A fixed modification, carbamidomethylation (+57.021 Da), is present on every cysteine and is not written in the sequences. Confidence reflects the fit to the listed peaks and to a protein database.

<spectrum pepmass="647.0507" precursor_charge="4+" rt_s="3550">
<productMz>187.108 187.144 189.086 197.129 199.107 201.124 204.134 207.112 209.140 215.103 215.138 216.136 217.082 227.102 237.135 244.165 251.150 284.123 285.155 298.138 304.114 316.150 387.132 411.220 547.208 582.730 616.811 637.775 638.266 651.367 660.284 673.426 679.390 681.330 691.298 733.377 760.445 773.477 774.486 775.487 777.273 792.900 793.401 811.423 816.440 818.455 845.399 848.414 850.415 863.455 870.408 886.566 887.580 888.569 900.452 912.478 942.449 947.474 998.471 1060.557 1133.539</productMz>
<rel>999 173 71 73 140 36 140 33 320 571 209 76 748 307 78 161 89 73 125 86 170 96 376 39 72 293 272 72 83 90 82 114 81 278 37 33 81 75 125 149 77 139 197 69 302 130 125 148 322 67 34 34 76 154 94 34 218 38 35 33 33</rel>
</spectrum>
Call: VDTLLHHMLGDELSKPECSTSDT
Certainty: probable
Also possible: none
Mods: only the fixed ones | Formula: C107H173N29O41S2 | Matched intensity: 43%
Peak labels: [(187.11, "a2"), (215.10, "b2"), (217.08, "y2-H2O"), (298.14, "b3-H2O"), (304.11, "y3-H2O"), (316.15, "b3"), (387.13, "int PEC"), (411.22, "b4-H2O"), (616.81, "b11^2"), (679.39, "b6"), (681.33, "b12^2"), (816.44, "b7"), (947.47, "b8"), (1060.56, "b9")]

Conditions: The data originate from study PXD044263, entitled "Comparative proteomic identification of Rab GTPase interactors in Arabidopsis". Species: Arabidopsis thaliana. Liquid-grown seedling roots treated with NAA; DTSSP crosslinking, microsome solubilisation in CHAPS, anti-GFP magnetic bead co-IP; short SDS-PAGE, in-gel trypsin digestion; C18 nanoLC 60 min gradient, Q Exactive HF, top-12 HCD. Conditions of this sample: strain: Col-0; material: roots; treatment: naphthyl acetic acid; dose: 5 µM; time: 3 days after treatment (17 days growth); medium: 0.3x Murashige and Skoog, 1% sucrose, liquid; extract: anti-GFP co-immunoprecipitation of crosslinked microsomes. Protein digestion was performed with trypsin.